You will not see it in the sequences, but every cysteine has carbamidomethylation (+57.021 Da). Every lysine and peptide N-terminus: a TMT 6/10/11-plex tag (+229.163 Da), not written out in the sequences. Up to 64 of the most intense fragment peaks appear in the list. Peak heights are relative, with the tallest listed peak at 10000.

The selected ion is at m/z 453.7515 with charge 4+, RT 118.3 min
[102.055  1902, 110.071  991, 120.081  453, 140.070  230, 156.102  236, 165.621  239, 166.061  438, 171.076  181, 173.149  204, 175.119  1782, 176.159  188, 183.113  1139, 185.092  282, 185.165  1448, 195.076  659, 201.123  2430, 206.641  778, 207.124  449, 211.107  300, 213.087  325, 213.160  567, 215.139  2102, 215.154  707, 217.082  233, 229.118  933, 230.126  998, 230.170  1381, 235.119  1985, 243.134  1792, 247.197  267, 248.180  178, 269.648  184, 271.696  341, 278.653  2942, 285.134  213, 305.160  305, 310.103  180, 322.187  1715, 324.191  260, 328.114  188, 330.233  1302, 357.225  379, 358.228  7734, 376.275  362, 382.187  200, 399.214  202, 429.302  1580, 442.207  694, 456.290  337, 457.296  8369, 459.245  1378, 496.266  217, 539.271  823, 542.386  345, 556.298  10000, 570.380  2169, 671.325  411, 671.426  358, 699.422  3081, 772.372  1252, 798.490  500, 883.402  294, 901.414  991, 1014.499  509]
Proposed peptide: QVIEVLETDPHFR (0.99)
PTMs: only the fixed ones; Molecular formula: C79[13C]4H131N20[15N]O24; Theoretical neutral mass: 1810.9780 Da; Mass error: -0.6 ppm; Bonds covered: 12 of 12; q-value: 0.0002; Observed mass: 1810.977 Da; Residues the ladder does not order: none
Interpreted peaks: Imm-E (102.055); Imm-H (110.071); Imm-F (120.081); y1 (175.119); int. DP-28 (185.092); int. VI-28 (185.165); int. EV-28 (201.123); int. PH-28 (207.124); int. EV-18 (211.107); int. DP (213.087); int. VI (213.160); int. IE-28 (215.139); int. TD (217.082); int. EV (229.118); y3^2 (230.126); whole tag (230.170); int. PH (235.119); int. IE (243.134); y4^2 (278.653); int. HF (285.134); y2-17 (305.160); y2 (322.187); a1 (330.233); b1 (358.228); int. PHF (382.187); a2 (429.302); y7-18^2 (442.207); b2 (457.296); y3 (459.245); y4-17 (539.271); a3 (542.386); y4 (556.298); b3 (570.380); y5 (671.325); a4 (671.426); b4 (699.422); y6 (772.372); b5 (798.490); y7-18 (883.402); y7 (901.414); y8 (1014.499)

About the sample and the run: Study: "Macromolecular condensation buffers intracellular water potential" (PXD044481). Sample origin: Mus musculus. The sample: material: primary lung fibroblasts; tmt channels: control, hypoosmotic, hyperosmotic, low temperature, high temperature (duplicates) mixed in one run. Protease: trypsin. Fragmentation was carried out by HCD, with Q Exactive as the instrument.